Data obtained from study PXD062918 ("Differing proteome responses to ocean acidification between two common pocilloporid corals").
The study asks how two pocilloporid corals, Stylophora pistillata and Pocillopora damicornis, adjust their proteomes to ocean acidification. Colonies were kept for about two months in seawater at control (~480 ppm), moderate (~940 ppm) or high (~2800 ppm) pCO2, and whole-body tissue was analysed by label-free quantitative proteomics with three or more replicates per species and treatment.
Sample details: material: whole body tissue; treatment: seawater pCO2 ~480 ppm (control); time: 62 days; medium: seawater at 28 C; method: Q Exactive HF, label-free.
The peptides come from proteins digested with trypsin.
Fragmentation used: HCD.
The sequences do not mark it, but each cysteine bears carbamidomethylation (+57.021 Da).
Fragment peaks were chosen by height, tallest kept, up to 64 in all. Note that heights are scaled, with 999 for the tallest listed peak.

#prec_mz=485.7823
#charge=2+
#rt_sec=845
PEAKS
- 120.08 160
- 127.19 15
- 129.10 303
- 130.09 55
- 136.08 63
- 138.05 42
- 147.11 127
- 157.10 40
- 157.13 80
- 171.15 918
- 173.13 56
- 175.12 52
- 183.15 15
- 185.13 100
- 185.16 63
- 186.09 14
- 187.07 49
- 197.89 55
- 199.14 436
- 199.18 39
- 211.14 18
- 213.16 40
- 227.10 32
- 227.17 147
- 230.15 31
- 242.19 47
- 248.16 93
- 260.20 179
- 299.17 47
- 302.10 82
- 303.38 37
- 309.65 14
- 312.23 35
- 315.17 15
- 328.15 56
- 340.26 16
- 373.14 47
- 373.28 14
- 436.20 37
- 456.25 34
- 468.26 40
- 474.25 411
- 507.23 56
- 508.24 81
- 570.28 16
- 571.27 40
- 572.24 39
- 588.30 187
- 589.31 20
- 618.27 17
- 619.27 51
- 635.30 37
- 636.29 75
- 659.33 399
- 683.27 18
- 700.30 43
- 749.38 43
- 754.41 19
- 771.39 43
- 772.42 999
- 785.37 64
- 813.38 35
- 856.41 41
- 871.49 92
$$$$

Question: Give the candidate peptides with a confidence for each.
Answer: VVIANPETK 0.99

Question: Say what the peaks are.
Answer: y1-H2O+ = 129.10, y1-NH3+ = 130.09, y1+ = 147.11, internal-IA-CO = 157.13, a2+ = 171.15, internal-IA = 185.13, internal-VI-CO = 185.16, internal-AN = 186.09, b2+ = 199.14, internal-VI = 213.16, internal-PE = 227.10, y2-H2O+ = 230.15, y2+ = 248.16, internal-IAN = 299.17, b3+ = 312.23, internal-PET = 328.15, y4-H2O+ = 456.25, y4+ = 474.25, y5-NH3+ = 571.27, y5+ = 588.30, y6+ = 659.33, y7-H2O+ = 754.41, y7+ = 772.42, y8+ = 871.49

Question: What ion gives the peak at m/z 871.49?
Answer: At m/z 871.49: y8+, corresponding to the last 8 residues (VIANPETK), charge 1+.

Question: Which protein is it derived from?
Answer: Disco-interacting protein 2-like C (DIP2C, A0A2B4SBT5), residues 1145 to 1153.